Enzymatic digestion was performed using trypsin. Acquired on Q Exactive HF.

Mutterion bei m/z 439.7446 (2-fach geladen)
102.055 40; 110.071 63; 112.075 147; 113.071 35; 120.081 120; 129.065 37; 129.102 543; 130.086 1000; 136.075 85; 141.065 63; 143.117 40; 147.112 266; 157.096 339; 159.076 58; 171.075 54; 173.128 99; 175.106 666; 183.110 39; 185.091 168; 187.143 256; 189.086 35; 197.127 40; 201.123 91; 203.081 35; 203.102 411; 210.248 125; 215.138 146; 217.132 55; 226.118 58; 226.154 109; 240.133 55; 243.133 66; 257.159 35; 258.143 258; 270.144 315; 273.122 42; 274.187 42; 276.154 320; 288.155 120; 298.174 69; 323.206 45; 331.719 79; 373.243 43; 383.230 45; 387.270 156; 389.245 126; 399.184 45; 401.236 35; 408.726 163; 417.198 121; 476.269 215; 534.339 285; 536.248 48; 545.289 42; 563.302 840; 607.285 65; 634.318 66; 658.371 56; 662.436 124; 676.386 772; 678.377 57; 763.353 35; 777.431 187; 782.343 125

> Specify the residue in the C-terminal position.
Residue: lysine (K).

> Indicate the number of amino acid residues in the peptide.
Number of residues: 8.

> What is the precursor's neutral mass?
877.475 Da, obtained as 2 × (m/z − 1.00728).

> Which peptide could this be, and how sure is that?
TTISSIEK
Confidence: confident

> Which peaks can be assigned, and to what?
{"102.055": "imm(E)", "129.102": "y1-H2O", "130.086": "y1-NH3", "147.112": "y1", "173.128": "IS-CO internal", "175.106": "a2", "183.110": "IS-H2O internal", "185.091": "b2-H2O", "187.143": "TI-CO internal", "197.127": "TI-H2O internal", "201.123": "IS internal", "203.102": "b2", "215.138": "TI internal", "243.133": "IE internal", "258.143": "y2-H2O", "270.144": "ISS-H2O internal", "276.154": "y2", "288.155": "ISS internal", "298.174": "b3-H2O", "401.236": "ISSI internal", "417.198": "SSIE internal", "476.269": "y4", "545.289": "y5-H2O", "563.302": "y5", "658.371": "y6-H2O", "676.386": "y6", "777.431": "y7"}

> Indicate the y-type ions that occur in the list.
y1, y2, y4, y5, y6 and y7.

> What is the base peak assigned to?
You are looking at y1-NH3 at m/z 130.086, which corresponds to the last residue (K), charge 1+ after loss of ammonia.